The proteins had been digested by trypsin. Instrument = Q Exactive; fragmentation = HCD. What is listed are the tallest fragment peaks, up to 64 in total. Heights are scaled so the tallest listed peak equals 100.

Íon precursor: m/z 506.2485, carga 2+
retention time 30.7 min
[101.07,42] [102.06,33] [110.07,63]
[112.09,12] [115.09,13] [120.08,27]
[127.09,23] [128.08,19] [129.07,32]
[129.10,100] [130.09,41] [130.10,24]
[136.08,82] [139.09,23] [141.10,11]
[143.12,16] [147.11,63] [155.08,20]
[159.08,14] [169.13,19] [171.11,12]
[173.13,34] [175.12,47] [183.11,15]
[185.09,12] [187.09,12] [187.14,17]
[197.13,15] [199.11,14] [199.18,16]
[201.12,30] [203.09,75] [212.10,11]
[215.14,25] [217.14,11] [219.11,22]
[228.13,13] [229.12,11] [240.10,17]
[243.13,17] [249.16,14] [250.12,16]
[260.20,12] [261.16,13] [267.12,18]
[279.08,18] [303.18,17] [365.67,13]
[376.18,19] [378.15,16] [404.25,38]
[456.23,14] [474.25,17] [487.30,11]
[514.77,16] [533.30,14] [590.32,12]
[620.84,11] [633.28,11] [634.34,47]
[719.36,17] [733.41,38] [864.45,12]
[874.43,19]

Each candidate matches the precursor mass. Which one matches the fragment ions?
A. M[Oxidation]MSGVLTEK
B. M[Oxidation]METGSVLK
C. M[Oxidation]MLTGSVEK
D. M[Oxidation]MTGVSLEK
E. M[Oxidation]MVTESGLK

E, sequence M[Oxidation]MVTESGLK. b and y ions matched: 4 for A, 5 for B, 4 for C, 4 for D and 9 for E.

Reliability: 0.95
Runners-up: MM[Oxidation]VTESGLK 0.05
Explained peaks under the best match:
| m/z | ion |
|---|---|
| 147.11 | y1 |
| 260.20 | y2 |
| 404.25 | y4 |
| 533.30 | y5 |
| 634.34 | y6 |
| 733.41 | y7 |
| 864.45 | y8 |
| 279.08 | b2 |
| 378.15 | b3 |
| 129.10 | y1-H2O |
| 130.09 | y1-NH3 |
| 102.06 | E immonium |